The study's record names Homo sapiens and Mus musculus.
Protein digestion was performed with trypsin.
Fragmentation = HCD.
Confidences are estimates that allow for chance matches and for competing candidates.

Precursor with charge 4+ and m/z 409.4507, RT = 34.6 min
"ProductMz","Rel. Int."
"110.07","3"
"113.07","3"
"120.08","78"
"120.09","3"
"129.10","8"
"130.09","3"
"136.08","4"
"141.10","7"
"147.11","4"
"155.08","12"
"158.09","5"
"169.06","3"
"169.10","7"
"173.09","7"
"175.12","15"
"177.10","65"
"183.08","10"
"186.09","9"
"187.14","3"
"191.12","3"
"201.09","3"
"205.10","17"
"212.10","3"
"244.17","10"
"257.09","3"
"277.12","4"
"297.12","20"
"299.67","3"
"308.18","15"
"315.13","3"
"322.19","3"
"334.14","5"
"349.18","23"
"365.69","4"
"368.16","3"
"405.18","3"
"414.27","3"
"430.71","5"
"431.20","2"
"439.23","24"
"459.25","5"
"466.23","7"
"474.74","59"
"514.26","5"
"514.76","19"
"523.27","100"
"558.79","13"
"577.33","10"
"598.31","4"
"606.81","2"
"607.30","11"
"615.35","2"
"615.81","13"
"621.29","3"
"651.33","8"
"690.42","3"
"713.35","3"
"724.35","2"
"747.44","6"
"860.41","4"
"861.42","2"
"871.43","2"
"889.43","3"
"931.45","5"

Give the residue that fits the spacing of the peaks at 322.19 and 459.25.
The two peaks differ by 137.06; this matches histidine (H), residue mass 137.06.

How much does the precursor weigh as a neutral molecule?
(m/z − 1.00728) × 4 = 1633.774 Da.

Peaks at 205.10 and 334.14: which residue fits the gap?
Observed 129.04, residue mass 129.04, matched to glutamate (E).

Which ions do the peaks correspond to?
y1 +R at 175.12; y2 +F at 322.19; y3 +H at 459.25; y4 +R at 615.35; y4++ at 308.18; y5++ +D at 365.69; y6++ +F at 439.23; y7++ +A at 474.74; y8++ +P at 523.27; y8+++ at 349.18; y9++ +A at 558.79; y10++ +N at 615.81; y11++ +A at 651.33; b2 +GF at 205.10; b3 +E at 334.14; b4 +A at 405.18; y1-NH3 at 158.09; y4-NH3++ at 299.67; y5-NH3 at 713.35; y6-NH3 at 860.41; y6-NH3++ at 430.71; y7-NH3 at 931.45; y7-NH3++ at 466.23; y8-H2O++ at 514.26; y8-NH3++ at 514.76; y10-H2O++ at 606.81; y10-NH3++ at 607.30; a2 at 177.10; internal-AP-CO at 141.10; internal-AP at 169.10; internal-EA-CO at 173.09; internal-EA-H2O at 183.08; internal-AN at 186.09; internal-EA at 201.09; internal-FE at 277.12; internal-EAN-H2O at 297.12; internal-EAN at 315.13; internal-PAFDRH at 724.35; imm. H at 110.07; imm. F at 120.08

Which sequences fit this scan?
GFEANAPAFDRHFR (prob. 99%)

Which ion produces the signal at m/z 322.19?
mz=322.19; ion=y2; description=the last 2 residues (FR), charge 1+

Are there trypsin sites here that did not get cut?
It contains 1, located after R11.